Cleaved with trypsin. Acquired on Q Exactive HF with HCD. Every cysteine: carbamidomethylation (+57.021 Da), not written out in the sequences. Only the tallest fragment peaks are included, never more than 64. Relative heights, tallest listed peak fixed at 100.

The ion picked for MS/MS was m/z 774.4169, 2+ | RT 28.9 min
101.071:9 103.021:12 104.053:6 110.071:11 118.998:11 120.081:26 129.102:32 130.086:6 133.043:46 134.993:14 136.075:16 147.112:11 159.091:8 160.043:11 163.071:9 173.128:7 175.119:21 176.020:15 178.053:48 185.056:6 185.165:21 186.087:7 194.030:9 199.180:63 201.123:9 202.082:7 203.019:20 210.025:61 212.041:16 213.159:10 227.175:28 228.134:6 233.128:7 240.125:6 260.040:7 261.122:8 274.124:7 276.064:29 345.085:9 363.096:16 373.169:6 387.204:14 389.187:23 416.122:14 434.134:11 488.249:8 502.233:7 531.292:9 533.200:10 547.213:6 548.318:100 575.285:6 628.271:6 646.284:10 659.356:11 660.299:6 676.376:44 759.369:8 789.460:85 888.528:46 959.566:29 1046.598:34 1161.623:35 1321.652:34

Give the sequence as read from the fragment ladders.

The precursor, m/z 774.4169 with charge state 2+, has neutral mass 1546.819 Da.

y series, C-terminal end first, starting from the mass of water plus a proton (19.018):
y1 175.119: +156.101 = R
y 548.318: +373.199 = an unassigned stretch
y 676.376: +128.058 = Q
y 789.460: +113.084 = L/I
y 888.528: +99.068 = V
y 959.566: +71.038 = A
y 1046.598: +87.032 = S
y 1161.623: +115.025 = D
y 1321.652: +160.029 = C(+57.02)
Step from the final y ion to the whole peptide (MH+): 226.17 = a gap consistent with L/I + L/I

b ladder (N-terminus first), start = proton (1.007):
b2 227.175: +226.168 = a gap consistent with L/I + L/I
b3 387.204: +160.029 = C(+57.02)
b4 502.233: +115.029 = D
b6 660.299: +158.066 = maybe A + S, or G + T; order not shown
b7 759.369: +99.070 = V

Together the steps give [gap 226.168]CDSAVLQ[gap 373.199]R, with each open stretch written as its mass. L is written for L/I.

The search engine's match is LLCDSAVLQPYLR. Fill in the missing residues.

- LL: calculated 226.168, observed 226.168
- PYL: calculated 373.200, observed 373.199
The peptide's calculated mass is 1546.818 Da.

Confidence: very strong
Marked peaks: 175.119 -> y1 +R; 548.318 -> y4 +PYL; 676.376 -> y5 +Q; 789.460 -> y6 +L; 888.528 -> y7 +V; 959.566 -> y8 +A; 1046.598 -> y9 +S; 1161.623 -> y10 +D; 1321.652 -> y11 +C; 227.175 -> b2 +LL; 387.204 -> b3 +C; 502.233 -> b4 +D; 660.299 -> b6 +SA; 759.369 -> b7 +V; 531.292 -> y4-NH3; 199.180 -> a2; 185.165 -> int(VL-CO); 213.159 -> int(VL); 233.128 -> int(PY-CO); 261.122 -> int(PY); 276.064 -> int(CD); 345.085 -> int(CDS-H2O); 363.096 -> int(CDS); 373.169 -> int(DSAV); 434.134 -> int(CDSA); 101.071 -> imm. Q; 133.043 -> imm. C(cam); 136.075 -> imm. Y